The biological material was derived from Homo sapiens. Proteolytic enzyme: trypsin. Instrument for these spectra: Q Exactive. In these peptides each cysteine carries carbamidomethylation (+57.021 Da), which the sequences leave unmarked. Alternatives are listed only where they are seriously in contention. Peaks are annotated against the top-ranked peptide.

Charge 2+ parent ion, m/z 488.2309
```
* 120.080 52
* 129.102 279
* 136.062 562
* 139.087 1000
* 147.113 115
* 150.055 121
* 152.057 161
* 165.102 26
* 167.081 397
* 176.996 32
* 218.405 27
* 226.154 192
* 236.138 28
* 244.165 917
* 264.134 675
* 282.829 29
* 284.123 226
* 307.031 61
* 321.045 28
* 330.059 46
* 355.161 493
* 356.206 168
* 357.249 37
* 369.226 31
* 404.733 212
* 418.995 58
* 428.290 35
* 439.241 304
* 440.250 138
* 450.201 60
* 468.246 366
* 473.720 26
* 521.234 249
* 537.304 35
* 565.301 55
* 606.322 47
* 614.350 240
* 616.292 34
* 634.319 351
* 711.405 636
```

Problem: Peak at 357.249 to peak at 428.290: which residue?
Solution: gap=71.041; residue=alanine (A); residue mass=71.037

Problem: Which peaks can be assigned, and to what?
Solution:
y1 147.113
y2 244.165
y3 357.249
y4 428.290
y6 614.350
y7 711.405
y7(2+) 356.206
y8(2+) 404.733
y1-H2O 129.102
y2-H2O 226.154
b2-H3PO4 167.081
b3-H3PO4 264.134
b5-H3PO4 450.201
b6-H3PO4 521.234
b7-H3PO4 634.319
prec-H3PO4(2+) 439.241
int PAD 284.123
int PADA 355.161
int PADAI 468.246
int PPADAI 565.301

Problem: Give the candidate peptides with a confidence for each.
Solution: S(ph)PPADAIPK
How sure: 99%
Lower-ranked matches: none in contention